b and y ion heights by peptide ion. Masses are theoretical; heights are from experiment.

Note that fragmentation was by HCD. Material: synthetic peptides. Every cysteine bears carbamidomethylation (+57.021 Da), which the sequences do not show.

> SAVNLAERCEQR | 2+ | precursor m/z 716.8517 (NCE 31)
159.08 <30> = b2
175.12 <100> = y1
258.14 <28> = b3
303.18 <65> = y2
372.19 <22> = b4
474.72 <7> = y7^2+
485.27 <17> = b5
531.26 <16> = y8^2+
588.28 <19> = y9^2+
592.25 <26> = y4
673.34 <14> = y11^2+
685.35 <64> = b7
748.35 <20> = y5
948.43 <9> = y7
1001.48 <12> = b9
1130.53 <66> = b10
1258.58 <48> = b11

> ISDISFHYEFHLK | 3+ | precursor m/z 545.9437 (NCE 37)
147.11 <59> = y1
201.12 <100> = b2
260.20 <75> = y2
316.15 <41> = b3
397.26 <47> = y3
487.25 <77> = y7^2+
544.32 <46> = y4
560.78 <22> = y8^2+
604.30 <43> = y9^2+
660.84 <21> = y10^2+
663.33 <2> = b6
673.37 <38> = y5
688.82 <2> = b11^2+
718.35 <12> = y11^2+
761.87 <32> = y12^2+
800.39 <3> = b7
836.43 <97> = y6
973.49 <76> = y7
1120.56 <24> = y8
1207.59 <44> = y9

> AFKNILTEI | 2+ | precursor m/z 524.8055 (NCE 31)
132.10 <100> = y1
219.11 <18> = b2
261.14 <23> = y2
347.21 <10> = b3
362.19 <28> = y3
394.74 <10> = b7^2+
459.26 <5> = b8^2+
461.25 <28> = b4
475.28 <6> = y4
574.33 <90> = b5
687.42 <55> = b6
788.47 <31> = b7
830.50 <38> = y7
917.51 <27> = b8
977.57 <4> = y8

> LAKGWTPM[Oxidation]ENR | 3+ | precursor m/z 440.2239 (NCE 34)
175.12 <100> = y1
185.13 <20> = b2
289.16 <79> = y2
331.65 <60> = y5^2+
418.20 <35> = y3
556.32 <9> = b5
565.24 <35> = y4
567.77 <12> = y9^2+
657.37 <16> = b6
662.29 <62> = y5
1006.44 <6> = y8

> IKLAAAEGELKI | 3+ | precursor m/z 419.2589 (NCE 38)
132.10 <12> = y1
242.19 <73> = b2
260.20 <100> = y2
355.27 <10> = b3
373.28 <26> = y3
426.31 <13> = b4
497.34 <21> = b5
502.32 <4> = y4
559.34 <22> = y5
568.38 <12> = b6
688.39 <6> = y6
759.42 <2> = y7
883.49 <4> = b9

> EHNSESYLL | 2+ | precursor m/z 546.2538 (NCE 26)
132.10 <39> = y1
245.19 <32> = y2
267.11 <4> = b2
342.63 <1> = b6^2+
381.15 <2> = b3
408.25 <1> = y3
424.16 <6> = b7^2+
468.18 <1> = b4
480.71 <4> = b8^2+
597.23 <8> = b5
684.26 <23> = b6
847.32 <100> = b7
960.41 <48> = b8

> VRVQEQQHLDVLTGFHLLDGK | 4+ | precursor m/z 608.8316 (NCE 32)
147.11 <45> = y1
204.13 <100> = y2
228.13 <4> = y6^3+
242.16 <2> = b4^2+
256.18 <3> = b2
306.68 <2> = b5^2+
319.16 <10> = y3
341.70 <16> = y6^2+
370.71 <3> = b6^2+
415.23 <6> = y7^2+
432.25 <15> = y4
434.74 <4> = b7^2+
443.74 <6> = y8^2+
483.30 <5> = b4
494.27 <9> = y9^2+
503.26 <37> = b8^2+
516.28 <2> = b13^3+
522.29 <7> = y14^3+
545.33 <28> = y5
550.81 <7> = y10^2+
559.81 <15> = b9^2+
600.34 <10> = y11^2+
617.32 <47> = b10^2+
630.00 <40> = b16^3+
657.86 <9> = y12^2+
666.85 <47> = b11^2+
667.69 <12> = b17^3+
682.39 <14> = y6
705.39 <8> = b18^3+
714.40 <7> = y13^2+
723.40 <15> = b12^2+
726.38 <4> = y19^3+
740.40 <12> = b6
743.73 <76> = b19^3+
762.74 <6> = b20^3+
782.93 <9> = y14^2+
802.43 <19> = b14^2+
868.46 <21> = b7
875.97 <13> = b15^2+
886.48 <10> = y8
987.53 <9> = y9

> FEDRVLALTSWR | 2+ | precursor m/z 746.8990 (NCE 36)
175.12 <52> = y1
277.12 <14> = b2
361.20 <6> = y2
392.15 <3> = b3
448.23 <10> = y3
548.25 <19> = b4
549.28 <16> = y4
551.33 <87> = y9^2+
608.84 <100> = y10^2+
647.31 <3> = b5
662.36 <20> = y5
733.40 <46> = y6
760.40 <10> = b6
831.44 <20> = b7
846.48 <57> = y7
944.52 <22> = b8
945.55 <46> = y8
1045.57 <13> = b9
1132.60 <17> = b10
1318.68 <3> = b11

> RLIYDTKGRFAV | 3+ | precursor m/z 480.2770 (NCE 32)
118.09 <16> = y1
189.12 <3> = y2
270.19 <6> = b2
339.21 <15> = y6^2+
383.28 <22> = b3
389.73 <24> = y7^2+
447.25 <8> = y8^2+
474.27 <3> = b8^2+
546.34 <17> = b4
549.31 <100> = y5
661.37 <97> = b5
661.37 <97> = b11^2+
677.41 <19> = y6
762.41 <6> = b6
778.46 <7> = y7
893.48 <5> = y8

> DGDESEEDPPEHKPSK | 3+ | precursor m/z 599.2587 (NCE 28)
147.11 <1> = y1
173.06 <13> = b2
288.08 <24> = b3
298.68 <1> = y5^2+
331.20 <5> = y3
411.73 <3> = y7^2+
417.13 <9> = b4
459.29 <2> = y4
460.25 <100> = y8^2+
504.16 <3> = b5
517.77 <5> = y9^2+
582.29 <10> = y10^2+
596.35 <2> = y5
633.20 <2> = b6
646.81 <19> = y11^2+
690.33 <60> = y12^2+
754.85 <22> = y13^2+
762.24 <2> = b7
812.36 <15> = y14^2+
822.45 <2> = y7
840.87 <3> = y15^2+
877.27 <7> = b8
919.50 <16> = y8
1034.53 <1> = y9

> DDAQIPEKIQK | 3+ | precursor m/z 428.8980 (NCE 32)
147.11 <22> = y1
231.06 <37> = b2
258.68 <1> = y4^2+
275.17 <10> = y2
302.10 <5> = b3
371.73 <78> = y6^2+
388.26 <14> = y3
428.27 <15> = y7^2+
430.16 <3> = b4
492.30 <1> = y8^2+
516.35 <16> = y4
527.82 <3> = y9^2+
543.24 <1> = b5
585.33 <3> = y10^2+
645.39 <12> = y5
742.45 <100> = y6
855.53 <12> = y7

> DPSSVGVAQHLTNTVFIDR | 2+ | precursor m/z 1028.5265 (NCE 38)
175.12 <81> = y1
213.09 <28> = b2
290.15 <17> = y2
300.12 <24> = b3
387.15 <13> = b4
403.23 <15> = y3
543.24 <48> = b6
550.30 <36> = y4
608.33 <8> = y10^2+
642.31 <19> = b7
649.37 <23> = y5
713.35 <15> = b8
750.41 <17> = y6
785.92 <5> = y14^2+
835.45 <8> = y15^2+
864.46 <30> = y7
965.51 <100> = y8
978.46 <7> = b10
1078.59 <81> = y9
1215.65 <66> = y10
1343.71 <36> = y11
1414.74 <60> = y12
1570.83 <32> = y14

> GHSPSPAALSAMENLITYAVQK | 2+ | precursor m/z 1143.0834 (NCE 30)
147.11 <16> = y1
195.09 <91> = b2
275.17 <38> = y2
282.12 <100> = b3
374.24 <22> = y3
445.28 <54> = y4
466.20 <14> = b5
608.34 <22> = y5
705.33 <12> = b8
709.39 <43> = y6
818.42 <39> = b9
905.45 <14> = b10
1467.75 <21> = y13

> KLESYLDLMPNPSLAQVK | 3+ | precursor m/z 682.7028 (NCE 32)
147.11 <4> = y1
242.19 <1> = b2
246.18 <4> = y2
371.23 <3> = b3
371.73 <20> = y7^2+
374.24 <5> = y3
425.22 <2> = b7^2+
428.75 <3> = y8^2+
445.28 <12> = y4
458.26 <1> = b4
477.27 <33> = y9^2+
481.76 <2> = b8^2+
542.79 <4> = y10^2+
558.36 <9> = y5
621.32 <9> = b5
645.39 <11> = y6
734.41 <8> = b6
742.45 <100> = y7
849.44 <92> = b7
856.49 <12> = y8
953.54 <67> = y9
962.52 <48> = b8
1084.58 <2> = y10
1093.56 <27> = b9
1304.66 <2> = b11